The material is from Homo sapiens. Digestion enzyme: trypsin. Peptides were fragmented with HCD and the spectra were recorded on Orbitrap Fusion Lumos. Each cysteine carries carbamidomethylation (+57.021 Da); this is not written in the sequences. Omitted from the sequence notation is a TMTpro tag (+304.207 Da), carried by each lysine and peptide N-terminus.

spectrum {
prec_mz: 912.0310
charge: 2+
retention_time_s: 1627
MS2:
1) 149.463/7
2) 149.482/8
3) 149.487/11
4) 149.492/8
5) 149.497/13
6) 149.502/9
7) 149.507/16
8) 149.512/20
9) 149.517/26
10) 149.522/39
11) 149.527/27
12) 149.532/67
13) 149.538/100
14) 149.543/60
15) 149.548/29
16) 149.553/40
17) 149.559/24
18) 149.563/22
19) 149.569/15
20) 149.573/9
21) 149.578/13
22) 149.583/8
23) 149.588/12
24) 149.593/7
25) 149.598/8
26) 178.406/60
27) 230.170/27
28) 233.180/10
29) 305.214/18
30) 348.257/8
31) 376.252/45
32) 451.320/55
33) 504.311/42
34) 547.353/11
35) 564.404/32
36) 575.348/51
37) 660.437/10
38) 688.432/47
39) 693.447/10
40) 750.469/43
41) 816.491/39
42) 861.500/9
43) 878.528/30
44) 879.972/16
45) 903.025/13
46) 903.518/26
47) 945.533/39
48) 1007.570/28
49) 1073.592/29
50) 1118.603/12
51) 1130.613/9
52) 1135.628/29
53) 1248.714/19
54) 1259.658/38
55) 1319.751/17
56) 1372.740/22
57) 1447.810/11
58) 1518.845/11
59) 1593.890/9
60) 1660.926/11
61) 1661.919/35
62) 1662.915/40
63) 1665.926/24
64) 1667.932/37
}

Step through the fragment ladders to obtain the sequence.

Taking the precursor at m/z 912.0310 with its charge of 2+, we get a neutral mass of 1822.047 Da.

y-ion ladder, read starting at the C-terminus, from H2O plus a proton (19.018):
y1 451.320: +432.302 = K(+304.21)
y2 564.404: +113.084 = L/I
y3 693.447: +129.043 = E
y4 750.469: +57.022 = G
y5 878.528: +128.059 = Q
y6 1007.570: +129.042 = E
y7 1135.628: +128.058 = Q
y8 1248.714: +113.086 = L/I
y9 1319.751: +71.037 = A
y10 1447.810: +128.059 = Q
Intact peptide (MH+) less the final y ion: 375.24 = A with the terminal +304.21

b series, N-terminal residue first, counted from a proton (1.007):
b1 376.252: +375.245 = A with the terminal +304.21
b2 504.311: +128.059 = Q
b3 575.348: +71.037 = A
b4 688.432: +113.084 = L/I
b5 816.491: +128.059 = Q
b6 945.533: +129.042 = E
b7 1073.592: +128.059 = Q
b8 1130.613: +57.021 = G
b9 1259.658: +129.045 = E
b10 1372.740: +113.082 = L/I
Remainder from the last b ion to MH+ minus water: 432.30 = K(+304.21)

Peptide: AQALQEQGELK | calculated mass: 1822.045 Da. These steps cannot tell L from I.

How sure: very high
Peak labels: 305.214: intact tag, 348.257: a1, 376.252: b1, 451.320: y1, 504.311: b2, 547.353: a3, 564.404: y2, 575.348: b3, 660.437: a4, 688.432: b4, 693.447: y3, 750.469: y4, 816.491: b5, 861.500: y5-NH3, 878.528: y5, 903.025: precursor-H2O²⁺, 903.518: precursor-NH3²⁺, 945.533: b6, 1007.570: y6, 1073.592: b7, 1118.603: y7-NH3, 1130.613: b8, 1135.628: y7, 1248.714: y8, 1259.658: b9, 1319.751: y9, 1372.740: b10, 1447.810: y10